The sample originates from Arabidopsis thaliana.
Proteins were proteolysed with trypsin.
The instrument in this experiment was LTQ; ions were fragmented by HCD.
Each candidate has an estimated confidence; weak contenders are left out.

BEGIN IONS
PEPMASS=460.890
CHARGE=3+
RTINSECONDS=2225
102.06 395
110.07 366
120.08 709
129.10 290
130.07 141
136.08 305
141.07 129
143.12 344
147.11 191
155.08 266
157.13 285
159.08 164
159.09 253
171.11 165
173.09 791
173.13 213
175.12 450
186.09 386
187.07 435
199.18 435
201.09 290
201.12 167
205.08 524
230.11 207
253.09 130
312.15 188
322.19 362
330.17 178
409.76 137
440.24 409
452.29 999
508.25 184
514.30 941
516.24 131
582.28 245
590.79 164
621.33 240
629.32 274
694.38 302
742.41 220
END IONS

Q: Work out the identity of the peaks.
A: 175.12 y1 +R; 514.30 y4 +PLE; 629.32 y5 +D; 742.41 y6 +L; 440.24 y7^2 +H; 590.79 y9^2 +WD; 201.09 b2 +AE; 582.28 y9-17^2; 173.09 a2; 102.06 Imm-E; 110.07 Imm-H; 159.09 Imm-W

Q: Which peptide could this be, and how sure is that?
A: AEWDHLDPLER (prob. 99%)

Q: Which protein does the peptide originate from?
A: Probable acyl-activating enzyme 9 (AEE9, Q9LPK6), residues 346 to 356 (shared; other genes: 2).

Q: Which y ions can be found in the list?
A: y1, y4, y5, y6, y7 and y9.